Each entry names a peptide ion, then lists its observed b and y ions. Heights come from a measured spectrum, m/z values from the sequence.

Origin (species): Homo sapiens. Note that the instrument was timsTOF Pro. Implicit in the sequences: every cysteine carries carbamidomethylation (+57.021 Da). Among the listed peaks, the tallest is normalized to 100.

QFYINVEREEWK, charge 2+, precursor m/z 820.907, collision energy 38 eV
276.134 90 b2
333.192 56 y2
439.198 100 b3
462.235 53 y3
552.282 36 b4
591.277 81 y4
666.325 43 b5
747.378 46 y5
765.393 47 b6
876.421 22 y6
894.436 28 b7
975.489 36 y7
1089.532 17 y8
1202.616 16 y9
1308.622 32 b10
1365.680 14 y10

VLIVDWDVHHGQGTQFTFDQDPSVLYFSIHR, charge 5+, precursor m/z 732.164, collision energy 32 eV
326.244 82 b3
425.312 22 b4
512.294 54 y4
517.793 67 y8 2+
609.835 83 y10 2+
659.362 24 y5
667.349 84 y11 2+
779.394 14 b14 2+
788.891 56 y13 2+
822.426 69 y6
841.445 43 b7
843.423 95 b15 2+
862.426 100 y14 2+
916.958 6 b16 2+
935.510 57 y7
940.514 37 b8
1121.610 32 y9

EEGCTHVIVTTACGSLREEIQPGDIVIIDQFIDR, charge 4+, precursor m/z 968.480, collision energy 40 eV
290.146 56 y2
403.230 87 y3
463.705 54 b8 2+
510.280 89 y8 2+
513.240 70 b9 2+
550.298 16 y4
678.357 61 y5
714.251 47 b6
729.821 100 b13 2+
750.906 83 y13 2+
793.384 72 y6
813.320 67 b7
906.468 83 y7
926.404 36 b8
1000.962 42 b18 2+
1019.552 55 y8
1025.472 33 b9
1065.483 53 b19 2+
1118.620 63 y9
1122.025 83 b20 2+
1186.054 44 b21 2+
1320.605 47 b24 2+

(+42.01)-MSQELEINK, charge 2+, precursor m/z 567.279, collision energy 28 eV
261.156 66 y2
374.240 88 y3
503.282 100 y4
631.276 51 b5
760.318 30 b6
873.402 59 b7

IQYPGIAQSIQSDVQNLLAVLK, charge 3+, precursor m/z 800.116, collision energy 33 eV
242.150 56 b2
260.197 40 y2
359.265 77 y3
385.760 47 y7 2+
405.213 50 b3
430.302 84 y4
502.266 75 b4
543.386 36 y5
559.287 59 b5
656.471 58 y6
664.383 28 y12 2+
672.372 100 b6
720.925 53 y13 2+
743.409 58 b7
770.513 46 y7
863.989 87 y16 2+
871.467 18 b8
898.572 31 y8
958.499 30 b9
997.568 18 y19 2+
997.640 38 y9
1071.583 44 b10
1079.099 44 y20 2+
1112.667 34 y10
1199.642 16 b11
1199.699 33 y11
1327.758 13 y12
1401.701 48 b13

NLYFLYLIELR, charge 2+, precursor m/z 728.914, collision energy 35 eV
228.134 46 b2
288.203 70 y2
391.198 83 b3
417.246 31 y3
530.330 60 y4
538.266 74 b4
643.414 62 y5
651.350 12 b5
806.477 92 y6
814.413 12 b6
919.561 100 y7
927.497 26 b7
1066.630 44 y8
1229.693 47 y9

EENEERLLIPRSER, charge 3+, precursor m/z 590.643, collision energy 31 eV
394.164 21 b6 2+
502.178 17 b4
644.347 44 y5
757.432 100 y6
870.516 66 y7
900.406 13 b7
1013.490 19 b8
1126.574 10 b9

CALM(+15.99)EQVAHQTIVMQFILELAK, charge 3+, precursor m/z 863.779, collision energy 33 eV
345.159 48 b3
460.277 41 y4
481.289 53 y8 2+
573.361 42 y5
621.237 23 b5
643.287 31 b11 2+
686.445 20 y6
699.829 59 b12 2+
749.363 40 b13 2+
814.883 35 b14 2+
833.513 21 y7
848.364 25 b7
871.487 60 y15 2+
878.913 100 b15 2+
921.021 38 y16 2+
961.572 49 y8
1049.572 33 y18 2+
1065.531 67 b18 2+
1092.612 20 y9
1179.632 32 y20 2+
1191.681 29 y10

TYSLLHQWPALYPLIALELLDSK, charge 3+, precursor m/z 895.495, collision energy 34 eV
349.172 44 y3
352.150 56 b3
563.788 70 b9 2+
599.306 100 b10 2+
606.366 83 y11 2+
704.383 82 y6
715.377 36 b6
737.380 58 b12 2+
842.448 88 b14 2+
888.504 62 y8
898.990 57 b15 2+
1001.588 42 y9
1029.515 43 b8
1055.572 63 b18 2+
1167.167 98 y20 2+
1211.725 29 y11
1310.689 89 b11